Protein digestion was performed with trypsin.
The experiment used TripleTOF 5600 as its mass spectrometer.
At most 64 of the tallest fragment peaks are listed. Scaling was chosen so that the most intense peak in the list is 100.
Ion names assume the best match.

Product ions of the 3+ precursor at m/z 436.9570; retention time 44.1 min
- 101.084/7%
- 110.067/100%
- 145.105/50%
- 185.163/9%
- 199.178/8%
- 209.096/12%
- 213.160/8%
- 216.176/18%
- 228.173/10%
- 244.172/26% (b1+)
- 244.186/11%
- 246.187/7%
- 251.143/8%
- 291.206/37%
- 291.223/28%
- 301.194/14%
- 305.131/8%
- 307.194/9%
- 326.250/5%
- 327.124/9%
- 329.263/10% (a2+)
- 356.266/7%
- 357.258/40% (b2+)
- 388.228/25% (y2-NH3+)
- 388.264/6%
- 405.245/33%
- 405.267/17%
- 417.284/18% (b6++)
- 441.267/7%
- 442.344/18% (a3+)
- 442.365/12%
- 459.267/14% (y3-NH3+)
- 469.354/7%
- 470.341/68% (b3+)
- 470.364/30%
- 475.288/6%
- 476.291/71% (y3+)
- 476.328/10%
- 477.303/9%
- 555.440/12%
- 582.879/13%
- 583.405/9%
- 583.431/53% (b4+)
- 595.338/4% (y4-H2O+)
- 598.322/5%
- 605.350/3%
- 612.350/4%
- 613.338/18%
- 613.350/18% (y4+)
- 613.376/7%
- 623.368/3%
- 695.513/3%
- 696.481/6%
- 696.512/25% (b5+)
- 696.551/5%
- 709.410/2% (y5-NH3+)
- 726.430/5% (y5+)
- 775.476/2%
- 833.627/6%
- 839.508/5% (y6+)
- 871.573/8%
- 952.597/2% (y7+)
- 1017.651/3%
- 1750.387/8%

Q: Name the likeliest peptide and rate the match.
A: [+144.1021]-VLLLLHANK[+144.1021]
Est. probability: 99%
Next best: nothing close

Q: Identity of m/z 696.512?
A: The ion observed at m/z 696.512 is b5+. It represents the first 5 residues (VLLLL), charge 1+.

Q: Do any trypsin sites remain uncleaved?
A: Count: 0.

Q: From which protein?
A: Signal recognition particle subunit SRP72 (At1g67680, Q9FXD4), residues 336 to 344 (other genes whose proteins hold it: 8).